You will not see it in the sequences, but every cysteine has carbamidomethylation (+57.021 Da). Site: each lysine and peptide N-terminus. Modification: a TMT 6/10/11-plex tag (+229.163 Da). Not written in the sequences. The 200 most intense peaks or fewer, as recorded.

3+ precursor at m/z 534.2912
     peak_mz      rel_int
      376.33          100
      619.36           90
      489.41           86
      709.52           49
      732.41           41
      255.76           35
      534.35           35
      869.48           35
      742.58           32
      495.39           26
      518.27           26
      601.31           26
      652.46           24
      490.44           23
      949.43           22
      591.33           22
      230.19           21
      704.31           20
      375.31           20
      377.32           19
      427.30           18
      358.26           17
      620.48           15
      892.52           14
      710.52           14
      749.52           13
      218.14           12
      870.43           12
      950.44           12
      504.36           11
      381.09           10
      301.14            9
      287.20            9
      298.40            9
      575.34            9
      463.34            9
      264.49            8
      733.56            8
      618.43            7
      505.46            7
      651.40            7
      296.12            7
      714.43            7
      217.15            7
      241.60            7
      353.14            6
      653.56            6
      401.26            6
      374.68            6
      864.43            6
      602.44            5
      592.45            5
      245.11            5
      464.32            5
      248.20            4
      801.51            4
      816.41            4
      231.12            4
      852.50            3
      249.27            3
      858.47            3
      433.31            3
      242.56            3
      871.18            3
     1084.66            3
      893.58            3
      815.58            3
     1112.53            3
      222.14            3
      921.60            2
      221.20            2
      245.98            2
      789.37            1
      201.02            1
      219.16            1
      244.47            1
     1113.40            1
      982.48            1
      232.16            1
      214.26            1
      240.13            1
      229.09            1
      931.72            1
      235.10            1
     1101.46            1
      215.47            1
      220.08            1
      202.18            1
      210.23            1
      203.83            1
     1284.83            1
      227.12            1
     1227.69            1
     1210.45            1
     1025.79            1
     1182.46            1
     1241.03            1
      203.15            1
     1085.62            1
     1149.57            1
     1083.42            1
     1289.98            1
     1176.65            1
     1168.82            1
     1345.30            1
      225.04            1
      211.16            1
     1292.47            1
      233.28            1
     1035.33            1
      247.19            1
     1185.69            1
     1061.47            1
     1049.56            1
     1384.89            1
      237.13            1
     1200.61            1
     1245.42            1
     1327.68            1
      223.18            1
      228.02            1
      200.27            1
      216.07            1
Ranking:
1. AGCTLCGYLK	secure
Modifications: only the fixed ones
Formula: C64[13C]8H119N15[15N]2O19S2
Monoisotopic mass: 1599.8519 Da
Mass error: -0.1 ppm
Matched intensity: 60%
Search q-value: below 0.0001
Organism: Mus musculus
Residues whose order the peaks leave open: A1-C3
Assignments: b2 or y1-H2O 358.26 | y1 376.33 | y1 M+1 377.32 | y2 489.41 | y2 M+1 490.44 | b3 518.27 | a4 591.33 | b4-H2O 601.31 | b4-H2O M+1 602.44 | b4 619.36 | b4 M+1 620.48 | y3 652.46 | y3 M+1 653.56 | y4 709.52 | y4 M+1 710.52 | b5-H2O 714.43 | b5 732.41 | b5 M+1 733.56 | y5-NH3 852.50 | y5 869.48 | y5 M+1 870.43 | b6 892.52 | b6 M+1 893.58 | b7 949.43 | b7 M+1 950.44 | b8 1112.53 | b8 M+1 1113.40

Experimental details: The sample was obtained from Mus musculus. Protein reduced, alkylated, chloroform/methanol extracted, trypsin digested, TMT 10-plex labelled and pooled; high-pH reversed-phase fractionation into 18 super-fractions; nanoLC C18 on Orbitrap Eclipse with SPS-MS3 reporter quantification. Enzyme used for proteolysis: trypsin. For these measurements the instrument was Orbitrap Eclipse. Fragment m/z values are accurate only to about 0.5.